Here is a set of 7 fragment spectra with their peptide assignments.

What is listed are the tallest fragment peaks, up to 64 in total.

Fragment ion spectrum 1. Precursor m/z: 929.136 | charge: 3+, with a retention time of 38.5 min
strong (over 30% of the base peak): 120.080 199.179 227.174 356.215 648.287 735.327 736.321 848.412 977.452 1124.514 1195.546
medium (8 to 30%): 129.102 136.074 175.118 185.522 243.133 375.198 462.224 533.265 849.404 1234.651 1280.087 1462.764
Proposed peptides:
1. ILEIEGVEHLTVEQAFELSDASAER: 99%
Chemical formula: C121H193N31O44 | Share of listed intensity explained: 88% | Bond coverage: 14 of 24 | Order taken from the database: I4-T11, V12-E13, A23-E24
Peaks accounted for: 120.080 imm F | 175.118 y1 | 199.179 a2 | 227.174 b2 | 243.133 internal-LE | 356.215 b3 | 375.198 y3 | 462.224 y4 | 533.265 y5 | 648.287 y6 | 735.327 y7 | 848.412 y8 | 977.452 y9 | 1124.514 y10 | 1195.546 y11 | 1234.651 b11 | 1280.087 y23++ | 1462.764 b13

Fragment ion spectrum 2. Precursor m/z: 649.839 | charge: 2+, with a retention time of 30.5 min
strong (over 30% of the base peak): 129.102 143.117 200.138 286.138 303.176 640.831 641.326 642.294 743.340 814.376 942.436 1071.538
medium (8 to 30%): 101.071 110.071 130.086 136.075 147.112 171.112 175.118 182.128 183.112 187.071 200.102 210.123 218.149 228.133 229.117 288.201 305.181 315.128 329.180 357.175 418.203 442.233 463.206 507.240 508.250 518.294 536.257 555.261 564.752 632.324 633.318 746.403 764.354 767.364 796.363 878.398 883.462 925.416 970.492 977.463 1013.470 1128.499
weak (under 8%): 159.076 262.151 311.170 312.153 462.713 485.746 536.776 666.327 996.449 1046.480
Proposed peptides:
1. QVTSHLDNVSAK: 99%
Chemical formula: C54H91N17O20 | Share of listed intensity explained: 44% | Bond coverage: 9 of 11 | Order taken from the database: Q1-V2, N8-V9
Peaks accounted for: 101.071 a1 | 110.071 imm H | 129.102 y1-H2O | 130.086 y1-NH3 | 147.112 y1 | 159.076 internal-SA | 200.138 a2 | 210.123 b2-H2O | 218.149 y2 | 228.133 b2 | 229.117 internal-LD | 305.181 y3 | 311.170 b3-H2O | 312.153 b3-NH3 | 329.180 b3 | 442.233 y8++ | 485.746 y9++ | 518.294 y5 | 633.318 y6 | 640.831 precursor-H2O++ | 641.326 precursor-NH3++ | 746.403 y7 | 764.354 b7-NH3 | 878.398 b8-NH3 | 883.462 y8 | 970.492 y9 | 977.463 b9-NH3 | 1071.538 y10

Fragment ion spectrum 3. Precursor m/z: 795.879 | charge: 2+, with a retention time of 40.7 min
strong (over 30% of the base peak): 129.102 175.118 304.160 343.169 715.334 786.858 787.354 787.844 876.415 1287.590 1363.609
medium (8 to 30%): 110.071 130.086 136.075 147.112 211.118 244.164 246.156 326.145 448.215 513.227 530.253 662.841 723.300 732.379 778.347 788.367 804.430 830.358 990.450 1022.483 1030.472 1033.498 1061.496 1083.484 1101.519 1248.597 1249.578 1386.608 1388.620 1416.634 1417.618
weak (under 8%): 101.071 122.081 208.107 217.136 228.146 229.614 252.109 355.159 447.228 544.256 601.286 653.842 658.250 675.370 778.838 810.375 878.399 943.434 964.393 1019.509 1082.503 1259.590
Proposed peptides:
1. ARDFASIDNAPEER: 99%
Chemical formula: C66H103N21O25 | Share of listed intensity explained: 65% | Bond coverage: 11 of 13 | Order taken from the database: A1-R2, P11-E12
Peaks accounted for: 175.118 y1 | 211.118 b2-NH3 | 228.146 b2 | 304.160 y2 | 326.145 b3-NH3 | 343.169 b3 | 513.227 y4-NH3 | 530.253 y4 | 544.256 b5-NH3 | 601.286 y5 | 715.334 y6 | 786.858 precursor-H2O++ | 787.354 precursor-NH3++ | 830.358 y7 | 876.415 b8 | 943.434 y8 | 990.450 b9 | 1030.472 y9 | 1033.498 a10 | 1061.496 b10 | 1083.484 y10-H2O | 1101.519 y10 | 1248.597 y11 | 1259.590 a12 | 1287.590 b12 | 1363.609 y12 | 1416.634 b13

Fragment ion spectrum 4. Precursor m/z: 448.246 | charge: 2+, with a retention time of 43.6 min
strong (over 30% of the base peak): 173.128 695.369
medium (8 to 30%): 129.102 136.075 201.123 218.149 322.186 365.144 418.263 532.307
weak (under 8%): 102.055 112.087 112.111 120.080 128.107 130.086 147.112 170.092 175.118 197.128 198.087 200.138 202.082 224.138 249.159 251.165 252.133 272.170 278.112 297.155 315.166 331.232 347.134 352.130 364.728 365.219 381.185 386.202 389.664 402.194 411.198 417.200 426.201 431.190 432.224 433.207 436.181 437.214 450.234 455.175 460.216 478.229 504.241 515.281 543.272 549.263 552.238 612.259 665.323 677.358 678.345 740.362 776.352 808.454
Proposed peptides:
1. SLYNSLAK: 99%
Chemical formula: C40H66N10O13 | Share of listed intensity explained: 76% | Bond coverage: 7 of 7 | Order taken from the database: none
Peaks accounted for: 129.102 y1-H2O | 130.086 y1-NH3 | 136.075 imm Y | 147.112 y1 | 173.128 a2 | 200.138 y2-H2O | 201.123 b2 | 202.082 internal-NS | 218.149 y2 | 278.112 internal-YN | 297.155 internal-NSL-H2O | 315.166 internal-NSL | 331.232 y3 | 347.134 internal-YNS-H2O | 365.144 internal-YNS | 386.202 internal-NSLA | 418.263 y4 | 450.234 a4 | 460.216 b4-H2O | 478.229 b4 | 515.281 y5-NH3 | 532.307 y5 | 677.358 y6-H2O | 678.345 b6 | 695.369 y6 | 808.454 y7

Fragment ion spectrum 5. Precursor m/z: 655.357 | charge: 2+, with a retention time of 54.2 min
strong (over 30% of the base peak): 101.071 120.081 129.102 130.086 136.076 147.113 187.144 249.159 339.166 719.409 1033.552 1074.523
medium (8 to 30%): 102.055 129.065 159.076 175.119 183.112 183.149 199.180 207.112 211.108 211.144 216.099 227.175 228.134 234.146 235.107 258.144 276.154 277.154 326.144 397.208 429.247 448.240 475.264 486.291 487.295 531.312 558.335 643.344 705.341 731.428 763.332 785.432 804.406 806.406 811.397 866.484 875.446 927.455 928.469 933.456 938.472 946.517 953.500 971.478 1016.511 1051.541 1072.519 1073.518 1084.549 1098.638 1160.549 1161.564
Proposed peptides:
1. LYSSQSLAELAK: 90%
Chemical formula: C58H96N14O20 | Share of listed intensity explained: 35% | Bond coverage: 5 of 11 | Order taken from the database: L1-Y2, S4-Q5, S6-L7, A8-A11
Peaks accounted for: 101.071 imm Q | 102.055 imm E | 129.102 y1-H2O | 130.086 y1-NH3 | 136.076 imm Y | 147.113 y1 | 249.159 a2 | 277.154 b2 | 531.312 y5 | 731.428 y7 | 946.517 y9 | 1033.552 y10

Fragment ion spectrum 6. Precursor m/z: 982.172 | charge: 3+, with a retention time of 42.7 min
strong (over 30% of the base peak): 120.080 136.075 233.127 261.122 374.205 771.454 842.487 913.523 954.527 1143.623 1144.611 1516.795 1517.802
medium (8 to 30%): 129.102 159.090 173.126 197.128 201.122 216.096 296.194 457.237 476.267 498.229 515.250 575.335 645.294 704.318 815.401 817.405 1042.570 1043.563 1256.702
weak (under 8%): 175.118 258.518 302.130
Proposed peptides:
1. TVANEFVAYSQFAPYLTEAAPVVLSEK: 90%
Chemical formula: C137H206N30O42 | Share of listed intensity explained: 70% | Bond coverage: 9 of 26 | Order taken from the database: T1-V2, A3-Y15, P21-V22, L24-K27
Peaks accounted for: 120.080 imm F | 129.102 y1-H2O | 136.075 imm Y | 173.126 a2 | 197.128 internal-PV | 201.122 b2 | 216.096 internal-SQ | 233.127 internal-PY-CO | 261.122 internal-PY | 296.194 internal-PVV | 302.130 internal-TEA | 374.205 internal-PYL | 476.267 y4 | 575.335 y5 | 771.454 y7 | 842.487 y8 | 913.523 y9 | 1042.570 y10 | 1143.623 y11 | 1256.702 y12

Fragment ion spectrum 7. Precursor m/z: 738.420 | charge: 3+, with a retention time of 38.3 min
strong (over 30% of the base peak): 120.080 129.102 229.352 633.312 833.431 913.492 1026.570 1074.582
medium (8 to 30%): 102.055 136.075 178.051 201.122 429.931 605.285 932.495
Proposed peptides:
1. KVLAESGLDIIAAVSLTDAAQK: 90%
Chemical formula: C97H169N25O33 | Share of listed intensity explained: 72% | Bond coverage: 6 of 21 | Order taken from the database: K1-D9, S15-L16, T17-K22
Peaks accounted for: 102.055 imm E | 129.102 y1-H2O | 201.122 internal-SL | 633.312 y6 | 833.431 y8 | 913.492 b9 | 932.495 y9 | 1026.570 b10 | 1074.582 y11

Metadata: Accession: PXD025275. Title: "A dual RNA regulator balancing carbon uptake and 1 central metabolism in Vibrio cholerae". This one is from Vibrio cholerae O1 biovar El Tor str. N16961. Conditions of this sample: material: cell lysate immunoprecipitate; genotype: wild type with SPA-tagged vcdP over-expression plasmid; treatment: anti-FLAG pull-down; medium: LB; time: mid-log phase. Proteolytic enzyme: trypsin. These are HCD spectra acquired on Q Exactive Plus.